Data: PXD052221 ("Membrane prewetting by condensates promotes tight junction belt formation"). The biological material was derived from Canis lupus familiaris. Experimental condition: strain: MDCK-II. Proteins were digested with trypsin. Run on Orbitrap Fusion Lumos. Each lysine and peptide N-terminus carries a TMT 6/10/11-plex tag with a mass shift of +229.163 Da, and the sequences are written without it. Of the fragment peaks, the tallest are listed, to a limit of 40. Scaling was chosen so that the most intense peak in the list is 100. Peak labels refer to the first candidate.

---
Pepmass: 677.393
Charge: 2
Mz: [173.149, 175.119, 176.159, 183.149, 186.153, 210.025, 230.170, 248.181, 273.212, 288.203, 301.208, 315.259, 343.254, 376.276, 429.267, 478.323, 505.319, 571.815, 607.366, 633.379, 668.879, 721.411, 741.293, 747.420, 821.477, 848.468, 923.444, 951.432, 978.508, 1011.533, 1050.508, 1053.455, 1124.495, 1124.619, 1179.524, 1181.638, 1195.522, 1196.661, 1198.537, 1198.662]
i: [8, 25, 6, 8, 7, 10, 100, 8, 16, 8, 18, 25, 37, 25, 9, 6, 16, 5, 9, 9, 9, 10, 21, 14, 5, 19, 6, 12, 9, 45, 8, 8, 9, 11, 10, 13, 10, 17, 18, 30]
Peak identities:
y1 +K 376.276
y2 +E 505.319
y3 +Q 633.379
y4 +N 747.420
y5 +T 848.468
y6 +Y 1011.533
b1 +I 343.254
b3 +YT 607.366
b4 +N 721.411
b6 +QE 978.508
a1 315.259
a2 478.323
prec-NH3++ 668.879
tag ion 230.170
Putative peptide: IYTNQEK
ID confidence: very strong, 99%
Modifications: only the fixed ones
Elemental formula: C55[13C]8H102N12[15N]2O18
Calculated monoisotopic mass: 1352.7706 Da
Backbone bonds with an ion: 6 of 6
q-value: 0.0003
Protein: U6 snRNA phosphodiesterase (USB1, A0A8I3MLN6)
Protein positions: 213-219
Protein's organism: Canis lupus
Precursor neutral mass: 1352.771 Da